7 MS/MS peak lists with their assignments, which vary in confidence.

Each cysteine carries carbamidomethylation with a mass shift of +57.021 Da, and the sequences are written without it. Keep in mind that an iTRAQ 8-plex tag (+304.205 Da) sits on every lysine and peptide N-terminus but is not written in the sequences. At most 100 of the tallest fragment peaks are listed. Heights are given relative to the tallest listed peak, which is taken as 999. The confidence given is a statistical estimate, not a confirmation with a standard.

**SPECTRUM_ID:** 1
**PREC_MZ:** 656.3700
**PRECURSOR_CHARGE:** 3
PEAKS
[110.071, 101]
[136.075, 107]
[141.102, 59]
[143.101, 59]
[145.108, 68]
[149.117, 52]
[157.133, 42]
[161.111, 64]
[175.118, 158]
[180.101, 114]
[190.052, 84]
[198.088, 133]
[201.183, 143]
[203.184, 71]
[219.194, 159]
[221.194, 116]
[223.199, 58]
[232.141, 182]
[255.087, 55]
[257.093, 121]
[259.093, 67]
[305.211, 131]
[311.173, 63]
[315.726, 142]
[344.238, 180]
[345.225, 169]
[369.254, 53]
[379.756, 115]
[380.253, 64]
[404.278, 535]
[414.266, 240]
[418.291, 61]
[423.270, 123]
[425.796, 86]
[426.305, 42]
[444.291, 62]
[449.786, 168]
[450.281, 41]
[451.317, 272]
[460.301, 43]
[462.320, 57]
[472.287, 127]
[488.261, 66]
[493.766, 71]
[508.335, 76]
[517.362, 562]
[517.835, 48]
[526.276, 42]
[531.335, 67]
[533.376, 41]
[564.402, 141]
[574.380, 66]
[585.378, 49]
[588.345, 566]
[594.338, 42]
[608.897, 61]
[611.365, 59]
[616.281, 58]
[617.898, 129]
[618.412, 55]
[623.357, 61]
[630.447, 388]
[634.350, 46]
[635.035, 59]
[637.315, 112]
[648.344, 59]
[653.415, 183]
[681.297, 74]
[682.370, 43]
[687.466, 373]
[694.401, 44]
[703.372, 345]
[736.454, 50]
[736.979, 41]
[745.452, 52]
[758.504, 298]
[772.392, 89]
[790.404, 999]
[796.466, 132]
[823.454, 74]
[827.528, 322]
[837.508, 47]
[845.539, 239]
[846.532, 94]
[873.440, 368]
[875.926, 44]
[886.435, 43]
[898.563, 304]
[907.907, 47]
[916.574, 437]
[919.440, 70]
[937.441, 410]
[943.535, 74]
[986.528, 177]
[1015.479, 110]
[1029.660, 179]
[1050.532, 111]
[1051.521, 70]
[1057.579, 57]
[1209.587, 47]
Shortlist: unassigned

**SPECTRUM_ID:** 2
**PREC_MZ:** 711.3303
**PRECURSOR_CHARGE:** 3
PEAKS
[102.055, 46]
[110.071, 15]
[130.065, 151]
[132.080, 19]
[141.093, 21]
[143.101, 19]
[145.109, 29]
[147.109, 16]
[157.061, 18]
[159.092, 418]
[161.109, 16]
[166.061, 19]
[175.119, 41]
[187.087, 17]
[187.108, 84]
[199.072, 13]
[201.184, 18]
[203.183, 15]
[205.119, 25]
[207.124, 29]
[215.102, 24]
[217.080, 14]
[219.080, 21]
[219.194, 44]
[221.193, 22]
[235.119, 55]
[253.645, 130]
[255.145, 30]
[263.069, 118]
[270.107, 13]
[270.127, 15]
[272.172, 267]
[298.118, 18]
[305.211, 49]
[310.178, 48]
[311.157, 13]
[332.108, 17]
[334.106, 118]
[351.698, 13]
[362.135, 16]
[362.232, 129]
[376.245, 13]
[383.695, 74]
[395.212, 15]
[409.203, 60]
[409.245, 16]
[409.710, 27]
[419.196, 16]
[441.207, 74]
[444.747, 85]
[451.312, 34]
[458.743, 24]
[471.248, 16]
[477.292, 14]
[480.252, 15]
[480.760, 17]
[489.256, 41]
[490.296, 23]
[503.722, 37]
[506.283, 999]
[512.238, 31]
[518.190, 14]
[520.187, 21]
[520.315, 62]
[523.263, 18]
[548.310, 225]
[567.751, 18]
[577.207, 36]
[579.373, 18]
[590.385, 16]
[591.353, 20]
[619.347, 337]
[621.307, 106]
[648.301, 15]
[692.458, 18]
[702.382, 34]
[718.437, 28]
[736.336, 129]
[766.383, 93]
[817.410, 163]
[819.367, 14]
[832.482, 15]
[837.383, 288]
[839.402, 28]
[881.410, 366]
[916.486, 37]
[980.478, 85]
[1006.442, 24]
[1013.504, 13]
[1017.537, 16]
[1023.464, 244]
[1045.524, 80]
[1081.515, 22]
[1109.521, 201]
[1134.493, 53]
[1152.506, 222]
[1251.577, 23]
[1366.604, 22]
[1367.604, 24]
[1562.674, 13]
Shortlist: unassigned

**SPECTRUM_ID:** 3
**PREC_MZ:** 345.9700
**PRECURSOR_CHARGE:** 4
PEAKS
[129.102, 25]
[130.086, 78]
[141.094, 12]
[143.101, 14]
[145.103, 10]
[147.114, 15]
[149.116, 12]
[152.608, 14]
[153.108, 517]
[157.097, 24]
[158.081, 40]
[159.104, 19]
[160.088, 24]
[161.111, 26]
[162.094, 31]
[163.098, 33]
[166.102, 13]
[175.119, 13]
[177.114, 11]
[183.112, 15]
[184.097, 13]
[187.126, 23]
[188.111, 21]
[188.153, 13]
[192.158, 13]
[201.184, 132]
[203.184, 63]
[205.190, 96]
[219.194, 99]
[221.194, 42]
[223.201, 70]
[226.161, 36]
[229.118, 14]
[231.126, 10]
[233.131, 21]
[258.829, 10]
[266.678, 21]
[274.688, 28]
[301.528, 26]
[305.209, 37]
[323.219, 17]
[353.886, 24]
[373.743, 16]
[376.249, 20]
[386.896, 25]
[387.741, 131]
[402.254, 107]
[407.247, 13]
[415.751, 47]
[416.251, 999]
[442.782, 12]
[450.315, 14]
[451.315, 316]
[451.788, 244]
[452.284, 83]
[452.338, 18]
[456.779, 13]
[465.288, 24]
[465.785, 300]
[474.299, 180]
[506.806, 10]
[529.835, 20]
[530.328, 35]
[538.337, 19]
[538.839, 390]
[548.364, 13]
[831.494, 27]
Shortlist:
1. ARIEGVK [50%]
Fragment assignments:
b5^2 416.251
y1 451.315
b6^2 465.785
b4^2 387.741
whole tag 305.209
y1^2 226.161
b5 831.494
b2^2 266.678
b1 376.249
b3^2 323.219
b5-18^2 407.247
b6-18^2 456.779

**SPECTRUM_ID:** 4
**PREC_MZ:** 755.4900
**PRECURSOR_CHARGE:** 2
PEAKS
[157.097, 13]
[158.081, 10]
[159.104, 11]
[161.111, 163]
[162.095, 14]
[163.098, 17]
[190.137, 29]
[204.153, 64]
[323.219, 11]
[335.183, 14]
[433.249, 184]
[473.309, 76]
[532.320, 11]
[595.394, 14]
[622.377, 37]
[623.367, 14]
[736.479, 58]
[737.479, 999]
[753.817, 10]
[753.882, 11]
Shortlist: none found

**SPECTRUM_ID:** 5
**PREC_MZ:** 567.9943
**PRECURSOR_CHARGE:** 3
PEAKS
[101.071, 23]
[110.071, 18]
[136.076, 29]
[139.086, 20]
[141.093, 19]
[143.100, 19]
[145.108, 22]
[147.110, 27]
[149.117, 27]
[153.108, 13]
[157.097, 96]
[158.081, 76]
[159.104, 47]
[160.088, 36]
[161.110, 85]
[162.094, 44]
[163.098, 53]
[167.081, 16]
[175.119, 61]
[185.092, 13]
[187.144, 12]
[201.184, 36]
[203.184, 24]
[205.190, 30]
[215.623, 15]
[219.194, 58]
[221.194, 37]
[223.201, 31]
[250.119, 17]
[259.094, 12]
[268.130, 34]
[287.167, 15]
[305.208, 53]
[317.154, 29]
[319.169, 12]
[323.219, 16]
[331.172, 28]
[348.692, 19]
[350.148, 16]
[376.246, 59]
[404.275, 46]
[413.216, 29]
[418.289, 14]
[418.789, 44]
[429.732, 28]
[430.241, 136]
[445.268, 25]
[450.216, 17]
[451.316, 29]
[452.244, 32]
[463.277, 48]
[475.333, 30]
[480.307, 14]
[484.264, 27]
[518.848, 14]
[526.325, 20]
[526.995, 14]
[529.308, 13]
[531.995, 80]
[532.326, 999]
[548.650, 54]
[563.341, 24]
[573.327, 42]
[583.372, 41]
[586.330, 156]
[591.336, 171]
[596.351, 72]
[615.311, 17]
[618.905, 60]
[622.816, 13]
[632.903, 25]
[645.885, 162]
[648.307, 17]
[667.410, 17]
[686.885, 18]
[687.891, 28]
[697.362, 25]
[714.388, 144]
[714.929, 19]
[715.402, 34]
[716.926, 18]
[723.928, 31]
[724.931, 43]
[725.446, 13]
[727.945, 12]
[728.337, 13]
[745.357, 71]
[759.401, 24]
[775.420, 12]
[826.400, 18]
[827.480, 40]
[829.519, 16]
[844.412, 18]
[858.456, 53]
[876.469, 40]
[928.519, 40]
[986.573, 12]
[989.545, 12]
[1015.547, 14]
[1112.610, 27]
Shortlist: no confident match

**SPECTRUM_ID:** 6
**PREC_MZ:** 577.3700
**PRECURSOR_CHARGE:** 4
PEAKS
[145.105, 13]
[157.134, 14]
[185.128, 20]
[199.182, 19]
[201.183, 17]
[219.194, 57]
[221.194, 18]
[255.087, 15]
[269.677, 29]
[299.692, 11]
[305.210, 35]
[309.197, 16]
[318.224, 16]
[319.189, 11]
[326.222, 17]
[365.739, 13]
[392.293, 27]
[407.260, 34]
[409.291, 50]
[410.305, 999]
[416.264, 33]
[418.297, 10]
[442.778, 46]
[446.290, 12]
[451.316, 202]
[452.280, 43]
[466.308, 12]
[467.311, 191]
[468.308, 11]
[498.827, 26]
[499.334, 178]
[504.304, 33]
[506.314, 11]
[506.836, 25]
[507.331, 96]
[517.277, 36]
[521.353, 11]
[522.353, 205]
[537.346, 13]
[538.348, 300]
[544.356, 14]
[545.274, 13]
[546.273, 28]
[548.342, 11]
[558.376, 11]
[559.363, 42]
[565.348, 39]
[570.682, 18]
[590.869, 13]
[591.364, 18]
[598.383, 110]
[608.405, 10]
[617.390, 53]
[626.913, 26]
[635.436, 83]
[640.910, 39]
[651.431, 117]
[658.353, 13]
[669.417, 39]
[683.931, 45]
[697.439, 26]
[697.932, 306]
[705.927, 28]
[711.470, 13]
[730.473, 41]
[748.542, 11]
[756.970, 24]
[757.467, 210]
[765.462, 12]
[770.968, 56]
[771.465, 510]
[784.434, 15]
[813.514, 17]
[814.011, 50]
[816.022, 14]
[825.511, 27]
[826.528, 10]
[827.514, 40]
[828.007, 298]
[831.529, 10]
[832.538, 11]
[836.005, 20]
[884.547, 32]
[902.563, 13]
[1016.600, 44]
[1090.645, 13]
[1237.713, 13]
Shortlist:
1. AQLLTANLFKFK [90%]
Mods: only the fixed ones | Formula: C88[13C]21H180N25[15N]3O25
Fragment assignments:
y1 451.316
y2 598.383
y3-17^2 507.331
b3 617.390
b7 1016.600
b4 730.473
whole tag 305.210
b2 504.304
b6-18 884.547
b5-18 813.514
b6 902.563
y2^2 299.692

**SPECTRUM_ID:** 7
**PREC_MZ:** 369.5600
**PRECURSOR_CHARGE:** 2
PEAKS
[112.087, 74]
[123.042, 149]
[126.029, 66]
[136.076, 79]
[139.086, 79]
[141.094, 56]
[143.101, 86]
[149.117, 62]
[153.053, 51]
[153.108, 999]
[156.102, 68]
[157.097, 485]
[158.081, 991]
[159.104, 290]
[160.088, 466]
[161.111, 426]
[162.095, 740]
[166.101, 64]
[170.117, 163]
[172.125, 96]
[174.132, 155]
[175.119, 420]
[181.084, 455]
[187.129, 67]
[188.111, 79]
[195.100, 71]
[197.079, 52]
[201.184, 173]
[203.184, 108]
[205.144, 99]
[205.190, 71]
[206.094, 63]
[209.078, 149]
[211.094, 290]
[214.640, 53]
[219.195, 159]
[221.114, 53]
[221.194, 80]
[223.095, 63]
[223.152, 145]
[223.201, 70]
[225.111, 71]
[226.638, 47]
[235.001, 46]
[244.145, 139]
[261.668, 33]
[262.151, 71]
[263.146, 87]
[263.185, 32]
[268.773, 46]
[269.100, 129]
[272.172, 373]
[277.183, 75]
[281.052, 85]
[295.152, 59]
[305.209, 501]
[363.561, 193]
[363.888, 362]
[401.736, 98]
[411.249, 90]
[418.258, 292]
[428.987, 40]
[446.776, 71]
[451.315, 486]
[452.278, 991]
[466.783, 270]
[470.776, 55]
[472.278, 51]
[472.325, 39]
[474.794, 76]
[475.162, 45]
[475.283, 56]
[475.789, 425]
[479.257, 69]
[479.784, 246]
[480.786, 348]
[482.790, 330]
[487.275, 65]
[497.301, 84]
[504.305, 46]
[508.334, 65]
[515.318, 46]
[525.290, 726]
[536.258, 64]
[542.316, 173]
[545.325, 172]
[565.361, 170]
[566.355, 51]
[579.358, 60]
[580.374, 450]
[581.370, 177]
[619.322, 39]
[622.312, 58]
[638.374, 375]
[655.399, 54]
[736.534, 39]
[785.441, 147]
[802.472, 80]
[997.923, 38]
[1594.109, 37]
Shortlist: no peptide assigned

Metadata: Sampled organism(s): Phaeodactylum tricornutum. Proteins were cut into peptides with trypsin. Spectra were acquired on LTQ Orbitrap Velos.